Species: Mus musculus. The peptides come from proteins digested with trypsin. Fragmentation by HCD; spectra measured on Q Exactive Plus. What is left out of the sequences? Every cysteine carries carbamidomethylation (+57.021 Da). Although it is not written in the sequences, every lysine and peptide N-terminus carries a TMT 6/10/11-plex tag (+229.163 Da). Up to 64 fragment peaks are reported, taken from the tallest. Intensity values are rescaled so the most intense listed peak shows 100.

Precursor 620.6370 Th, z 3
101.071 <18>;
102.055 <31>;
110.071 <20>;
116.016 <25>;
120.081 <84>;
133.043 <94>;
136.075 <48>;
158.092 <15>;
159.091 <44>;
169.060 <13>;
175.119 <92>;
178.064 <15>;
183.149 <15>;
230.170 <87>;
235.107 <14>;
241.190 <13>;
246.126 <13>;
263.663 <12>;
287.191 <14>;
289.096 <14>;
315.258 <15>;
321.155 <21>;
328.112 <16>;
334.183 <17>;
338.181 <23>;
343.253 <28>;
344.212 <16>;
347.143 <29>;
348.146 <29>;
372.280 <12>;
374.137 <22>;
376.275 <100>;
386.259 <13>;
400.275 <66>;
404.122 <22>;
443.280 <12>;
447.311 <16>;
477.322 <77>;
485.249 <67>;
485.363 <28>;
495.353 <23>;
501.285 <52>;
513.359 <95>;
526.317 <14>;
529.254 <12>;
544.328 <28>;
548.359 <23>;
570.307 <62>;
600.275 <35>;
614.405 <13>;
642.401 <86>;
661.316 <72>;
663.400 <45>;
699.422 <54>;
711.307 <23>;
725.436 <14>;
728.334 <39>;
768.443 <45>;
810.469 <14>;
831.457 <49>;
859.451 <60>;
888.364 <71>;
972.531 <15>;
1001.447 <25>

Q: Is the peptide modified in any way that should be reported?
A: None.

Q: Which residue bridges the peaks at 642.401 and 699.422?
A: A difference of 57.021 is observed; it matches glycine (G), residue mass 57.021.

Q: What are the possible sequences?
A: IGLEGCLCQDFYR
Conf.: almost certain, 99%

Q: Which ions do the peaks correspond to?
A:
immonium Q: 101.071
immonium E: 102.055
immonium F: 120.081
immonium C(cam): 133.043
immonium Y: 136.075
y1-NH3: 158.092
y1: 175.119
whole tag: 230.170
int(CQ): 289.096
a1: 315.258
y2-NH3: 321.155
y2: 338.181
b1: 343.253
a2: 372.280
b2: 400.275
int(CQD): 404.122
y3: 485.249
a3: 485.363
b3-H2O: 495.353
b3: 513.359
y4: 600.275
a4: 614.405
b4: 642.401
b5: 699.422
y5-NH3: 711.307
y5: 728.334
a6: 831.457
b6: 859.451
y6: 888.364
b7: 972.531
y7: 1001.447

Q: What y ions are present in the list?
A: y1, y2, y3, y4, y5, y6 and y7.